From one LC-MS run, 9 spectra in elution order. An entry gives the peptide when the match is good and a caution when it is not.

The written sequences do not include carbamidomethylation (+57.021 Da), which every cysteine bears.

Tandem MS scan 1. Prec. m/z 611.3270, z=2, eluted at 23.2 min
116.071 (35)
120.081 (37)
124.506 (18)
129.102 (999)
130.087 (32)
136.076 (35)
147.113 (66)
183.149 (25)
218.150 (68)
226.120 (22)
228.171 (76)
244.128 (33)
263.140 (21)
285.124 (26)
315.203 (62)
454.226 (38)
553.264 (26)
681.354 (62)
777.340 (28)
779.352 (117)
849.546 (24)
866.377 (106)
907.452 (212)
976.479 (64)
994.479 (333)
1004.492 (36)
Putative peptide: VKSPELQAEAK + a sodium ion in place of a proton (+21.982 Da) (site open)
Estimated probability: 0.90
From protein: Apolipoprotein A-II (APOA2, P02652)
Measured neutral mass: 1220.639 Da
Identified fragments: 129.102 (y1-H2O), 130.087 (y1-NH3), 147.113 (y1), 218.150 (y2), 228.171 (b2), 315.203 (b3), 454.226 (y8++), 681.354 (y6), 907.452 (y8), 976.479 (y9-H2O), 994.479 (y9)

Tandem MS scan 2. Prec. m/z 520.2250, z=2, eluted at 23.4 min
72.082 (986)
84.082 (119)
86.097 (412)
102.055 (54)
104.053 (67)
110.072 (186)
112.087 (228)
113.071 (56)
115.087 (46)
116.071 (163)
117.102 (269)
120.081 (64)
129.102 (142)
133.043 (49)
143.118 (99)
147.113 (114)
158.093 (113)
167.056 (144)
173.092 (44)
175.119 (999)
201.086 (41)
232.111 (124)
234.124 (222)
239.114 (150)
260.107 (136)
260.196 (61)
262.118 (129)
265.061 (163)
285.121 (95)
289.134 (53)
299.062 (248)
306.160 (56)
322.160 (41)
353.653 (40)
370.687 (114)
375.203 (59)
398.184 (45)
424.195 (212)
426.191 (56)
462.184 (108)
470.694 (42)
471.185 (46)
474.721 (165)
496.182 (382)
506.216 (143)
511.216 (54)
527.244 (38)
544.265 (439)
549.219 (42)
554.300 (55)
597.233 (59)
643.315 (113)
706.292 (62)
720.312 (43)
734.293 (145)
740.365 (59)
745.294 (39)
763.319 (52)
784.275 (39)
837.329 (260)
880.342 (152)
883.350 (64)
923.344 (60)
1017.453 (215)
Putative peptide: VCVDTHMR and a sodium ion in place of a proton (+21.982 Da), position not fixed by the fragments
Estimated probability: 0.90
Measured neutral mass: 1038.435 Da
Identified fragments: 72.082 (imm. V), 104.053 (imm. M), 110.072 (imm. H), 112.087 (imm. R-NH3), 133.043 (imm. C(cam)), 158.093 (y1-NH3), 175.119 (y1), 232.111 (a2), 239.114 (internal TH), 260.107 (b2), 289.134 (y2-NH3), 306.160 (y2), 426.191 (y3-NH3), 462.184 (y7-NH3++), 470.694 (y7++), 496.182 (b4), 511.216 (p-H2O++), 527.244 (y4-NH3), 544.265 (y4), 597.233 (b5), 706.292 (a6), 734.293 (b6), 763.319 (y6-NH3), 923.344 (y7-NH3)

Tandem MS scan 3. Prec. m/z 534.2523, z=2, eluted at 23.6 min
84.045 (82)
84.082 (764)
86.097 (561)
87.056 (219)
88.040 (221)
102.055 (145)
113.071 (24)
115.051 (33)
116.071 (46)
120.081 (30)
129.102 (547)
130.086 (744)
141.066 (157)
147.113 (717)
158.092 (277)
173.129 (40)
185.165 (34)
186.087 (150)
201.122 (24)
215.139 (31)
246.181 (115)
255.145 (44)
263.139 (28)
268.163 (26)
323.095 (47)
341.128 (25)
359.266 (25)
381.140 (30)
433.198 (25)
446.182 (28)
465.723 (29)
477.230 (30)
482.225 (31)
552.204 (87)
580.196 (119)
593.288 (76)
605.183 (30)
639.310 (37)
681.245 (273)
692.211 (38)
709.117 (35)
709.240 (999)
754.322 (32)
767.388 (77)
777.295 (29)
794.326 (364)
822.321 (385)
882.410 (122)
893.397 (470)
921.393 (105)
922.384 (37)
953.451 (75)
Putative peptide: NADQEELVK + a sodium ion in place of a proton (+21.982 Da) (site open)
Estimated probability: 0.90
From protein: Collagen alpha-3(VI) chain (COL6A3, P12111)
Measured neutral mass: 1066.490 Da
Identified fragments: 84.045 (imm. E-H2O), 84.082 (imm. K-NH3), 86.097 (imm. L/I), 87.056 (a1), 102.055 (imm. E), 129.102 (y1-H2O), 130.086 (y1-NH3), 147.113 (y1), 158.092 (a2), 186.087 (b2), 246.181 (y2), 323.095 (b3), 359.266 (y3), 433.198 (y7-NH3++), 477.230 (y8++), 552.204 (a5), 580.196 (b5), 681.245 (a6), 692.211 (b6-NH3), 709.240 (b6), 794.326 (a7), 822.321 (b7), 882.410 (y7), 893.397 (a8), 921.393 (b8), 953.451 (y8)

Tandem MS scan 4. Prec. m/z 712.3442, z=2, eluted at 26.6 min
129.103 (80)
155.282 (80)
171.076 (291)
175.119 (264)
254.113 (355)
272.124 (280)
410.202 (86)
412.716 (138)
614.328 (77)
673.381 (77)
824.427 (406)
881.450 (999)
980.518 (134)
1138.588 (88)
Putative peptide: GDP[Oxidation]GTVGPP[Oxidation]GPVGER
Estimated probability: 0.35
Measured neutral mass: 1422.674 Da
Identified fragments: 171.076 (internal P[Oxidation]G), 175.119 (y1), 254.113 (internal P[Oxidation]GT-H2O), 272.124 (internal P[Oxidation]GT), 412.716 (y8++), 614.328 (y6), 824.427 (y8), 881.450 (y9), 980.518 (y10), 1138.588 (y12)

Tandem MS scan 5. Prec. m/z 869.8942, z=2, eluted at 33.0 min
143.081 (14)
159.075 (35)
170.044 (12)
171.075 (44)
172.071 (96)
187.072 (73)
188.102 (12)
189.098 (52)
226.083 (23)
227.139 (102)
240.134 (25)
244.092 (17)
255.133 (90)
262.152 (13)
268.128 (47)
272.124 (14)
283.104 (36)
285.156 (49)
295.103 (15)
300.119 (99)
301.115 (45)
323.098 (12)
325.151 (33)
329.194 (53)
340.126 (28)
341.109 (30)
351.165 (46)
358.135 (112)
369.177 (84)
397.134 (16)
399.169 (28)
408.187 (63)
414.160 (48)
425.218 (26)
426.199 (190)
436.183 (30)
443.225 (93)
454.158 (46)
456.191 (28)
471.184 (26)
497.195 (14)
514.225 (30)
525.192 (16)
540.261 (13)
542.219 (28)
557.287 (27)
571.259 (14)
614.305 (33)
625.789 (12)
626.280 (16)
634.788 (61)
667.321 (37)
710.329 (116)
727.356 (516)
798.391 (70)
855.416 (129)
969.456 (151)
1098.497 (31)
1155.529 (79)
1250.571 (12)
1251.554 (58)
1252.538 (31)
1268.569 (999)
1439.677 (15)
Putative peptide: GENGLP[Oxidation]GENGAP[Oxidation]GPMGPR
Estimated probability: 0.90
Precursor error: -0.1 ppm
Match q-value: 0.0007
From protein: Collagen alpha-1(III) chain (COL3A1, P02461)
Measured neutral mass: 1737.774 Da
Order taken from the database: G1-E2, P14-M15, G16-R18
Identified fragments: 143.081 (internal P[Oxidation]G-CO), 159.075 (a2), 171.075 (internal P[Oxidation]G), 172.071 (internal NG), 187.072 (b2), 226.083 (internal EN-H2O), 227.139 (internal LP[Oxidation]), 244.092 (internal EN), 268.128 (internal P[Oxidation]GP), 283.104 (b3-H2O), 285.156 (internal NGL), 300.119 (internal P[Oxidation]GE), 301.115 (b3), 329.194 (y3), 340.126 (b4-H2O), 341.109 (b4-NH3), 358.135 (b4), 399.169 (internal P[Oxidation]GPM), 414.160 (internal P[Oxidation]GEN), 456.191 (internal P[Oxidation]GPMG), 471.184 (internal P[Oxidation]GENG), 540.261 (y5-NH3), 542.219 (internal P[Oxidation]GENGA), 557.287 (y5), 614.305 (y6), 625.789 (y13-H2O++), 626.280 (y13-NH3++), 634.788 (y13++), 710.329 (y7-NH3), 727.356 (y7), 798.391 (y8), 855.416 (y9), 969.456 (y10), 1098.497 (y11), 1155.529 (y12), 1250.571 (y13-H2O), 1251.554 (y13-NH3), 1268.569 (y13)

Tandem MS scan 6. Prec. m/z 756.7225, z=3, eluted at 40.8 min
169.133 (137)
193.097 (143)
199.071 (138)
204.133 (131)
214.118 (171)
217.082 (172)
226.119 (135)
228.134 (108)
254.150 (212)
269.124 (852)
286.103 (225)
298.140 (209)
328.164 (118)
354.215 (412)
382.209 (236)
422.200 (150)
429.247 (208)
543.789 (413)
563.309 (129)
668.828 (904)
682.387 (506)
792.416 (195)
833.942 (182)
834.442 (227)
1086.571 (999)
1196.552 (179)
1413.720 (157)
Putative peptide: GYPGNIGPVGAAGAP[Oxidation]GPHGPVGPAGK
Estimated probability: 0.35
Measured neutral mass: 2267.146 Da
Identified fragments: 193.097 (a2), 204.133 (y2), 226.119 (internal GPA), 228.134 (internal VGA), 254.150 (internal GPV), 269.124 (internal PGN), 354.215 (y4-H2O), 382.209 (internal PGNI), 429.247 (y5), 543.789 (y12++), 682.387 (y8), 833.942 (y20++), 834.442 (y20++ 13C), 1086.571 (y12), 1413.720 (y17)

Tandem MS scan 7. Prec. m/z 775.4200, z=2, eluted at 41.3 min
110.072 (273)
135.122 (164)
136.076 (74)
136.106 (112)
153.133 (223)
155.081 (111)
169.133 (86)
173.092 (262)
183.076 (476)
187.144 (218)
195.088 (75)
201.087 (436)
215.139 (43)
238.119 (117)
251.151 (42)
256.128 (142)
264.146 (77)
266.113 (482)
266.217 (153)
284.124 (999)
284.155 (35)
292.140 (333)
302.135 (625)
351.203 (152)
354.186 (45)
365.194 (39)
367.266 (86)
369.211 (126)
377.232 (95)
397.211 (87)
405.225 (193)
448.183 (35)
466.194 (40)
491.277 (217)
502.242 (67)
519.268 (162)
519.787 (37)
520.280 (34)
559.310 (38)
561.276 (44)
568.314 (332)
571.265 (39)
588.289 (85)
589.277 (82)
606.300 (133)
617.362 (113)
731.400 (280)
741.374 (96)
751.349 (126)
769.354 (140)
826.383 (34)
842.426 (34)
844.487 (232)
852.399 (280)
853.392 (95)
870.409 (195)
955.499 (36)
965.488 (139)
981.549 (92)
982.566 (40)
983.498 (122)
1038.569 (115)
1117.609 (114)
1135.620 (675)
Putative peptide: EATIPGHLNSYTIK[Label:13C(6)]
Estimated probability: 0.99
Precursor error: +0.7 ppm
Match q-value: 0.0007
From protein: Fibronectin (FN1, P02751)
Measured neutral mass: 1548.825 Da
Order taken from the database: E1-A2, S10-Y11
Identified fragments: 110.072 (imm. H), 135.122 (y1-H2O), 136.076 (imm. Y), 136.106 (y1-NH3), 153.133 (y1), 155.081 (internal PG), 173.092 (a2), 183.076 (b2-H2O), 187.144 (internal TI-CO), 195.088 (internal GH), 201.087 (b2), 215.139 (internal TI), 251.151 (internal HL), 266.217 (y2), 284.124 (b3-H2O), 292.140 (internal PGH), 302.135 (b3), 365.194 (internal HLN), 367.266 (y3), 369.211 (internal TIPG), 397.211 (b4-H2O), 405.225 (internal IPGH), 466.194 (internal NSYT), 491.277 (y8++), 502.242 (b10-NH3++), 519.268 (internal PGHLN), 519.787 (y9++), 559.310 (y10-H2O++), 568.314 (y10++), 606.300 (internal PGHLNS), 617.362 (y5), 731.400 (y6), 844.487 (y7), 981.549 (y8), 1038.569 (y9), 1117.609 (y10-H2O), 1135.620 (y10)

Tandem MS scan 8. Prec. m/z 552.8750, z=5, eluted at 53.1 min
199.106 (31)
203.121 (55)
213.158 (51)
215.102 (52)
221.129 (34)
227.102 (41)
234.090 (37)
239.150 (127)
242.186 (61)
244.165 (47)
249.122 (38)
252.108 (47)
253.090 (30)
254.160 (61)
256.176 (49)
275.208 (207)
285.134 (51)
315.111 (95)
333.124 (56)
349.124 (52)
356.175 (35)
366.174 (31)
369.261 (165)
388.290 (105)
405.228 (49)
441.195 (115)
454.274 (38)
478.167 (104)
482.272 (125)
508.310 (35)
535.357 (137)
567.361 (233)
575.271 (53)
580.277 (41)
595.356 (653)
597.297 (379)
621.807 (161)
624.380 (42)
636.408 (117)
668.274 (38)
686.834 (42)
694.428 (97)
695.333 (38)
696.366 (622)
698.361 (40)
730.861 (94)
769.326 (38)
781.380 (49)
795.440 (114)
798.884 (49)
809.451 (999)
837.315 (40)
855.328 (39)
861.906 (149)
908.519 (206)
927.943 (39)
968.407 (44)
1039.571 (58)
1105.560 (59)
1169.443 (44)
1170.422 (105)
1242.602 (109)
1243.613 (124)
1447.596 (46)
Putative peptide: LVRPEVDVMCTAFHD[Dehydrated]NEETFLKK
Estimated probability: 0.70
Lower-ranked matches: LVRPEVDVMCTAFHDNE[Dehydrated]ETFLKK, probability 0.10; LVRPEVDVMCTAFHDNEE[Dehydrated]TFLKK, probability 0.10
From protein: Albumin (ALB, P02768)
Measured neutral mass: 2759.339 Da
Identified fragments under the best match: 199.106 (internal PE-CO), 213.158 (b2), 215.102 (internal VD), 221.129 (internal TF-CO), 227.102 (internal PE), 242.186 (internal LK), 249.122 (internal TF), 254.160 (internal RP), 256.176 (internal VR), 275.208 (y2), 285.134 (internal FH), 315.111 (internal CTA-H2O), 333.124 (internal CTA), 349.124 (internal HD[Dehydrated]N), 369.261 (b3), 388.290 (y3), 405.228 (b7++), 441.195 (internal PEVD), 478.167 (internal HD[Dehydrated]NE), 482.272 (internal VRPE), 535.357 (y4), 567.361 (a5), 595.356 (b5), 621.807 (y10++), 636.408 (y5), 686.834 (y11-NH3++), 694.428 (b6), 695.333 (y11++), 730.861 (y12++), 781.380 (y13++), 809.451 (b7), 908.519 (b8), 1039.571 (b9), 1105.560 (y9), 1242.602 (y10), 1243.613 (y10 13C)

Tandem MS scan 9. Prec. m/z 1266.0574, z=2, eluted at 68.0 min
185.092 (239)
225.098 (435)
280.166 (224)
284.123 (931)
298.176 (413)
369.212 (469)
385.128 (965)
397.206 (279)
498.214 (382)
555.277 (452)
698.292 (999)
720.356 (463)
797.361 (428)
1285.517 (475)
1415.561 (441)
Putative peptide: SHCIAEVENDEMPADLPSLAADF
Estimated probability: 0.90
Precursor error: +0.4 ppm
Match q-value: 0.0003
From protein: Albumin (ALB, P02768)
Measured neutral mass: 2530.100 Da
Order taken from the database: S1-H2, A5-E6, E8-M12, P13-L16, P17-F23
Identified fragments: 185.092 (internal PS), 225.098 (b2), 280.166 (internal LPS-H2O), 284.123 (internal PAD), 298.176 (internal LPS), 369.212 (internal PSLA), 385.128 (b3), 397.206 (internal PADL), 498.214 (b4), 555.277 (internal PSLAAD), 698.292 (b6), 720.356 (y7), 797.361 (b7), 1415.561 (b12)

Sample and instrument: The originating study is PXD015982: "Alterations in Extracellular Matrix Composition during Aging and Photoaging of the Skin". The sample was sourced from Homo sapiens. Sample conditions: material: skin, hip; extract: cellular fraction (NaCl/CHAPS). The peptides result from digestion with trypsin. The mass spectrometer used for acquisition was LTQ Orbitrap Velos.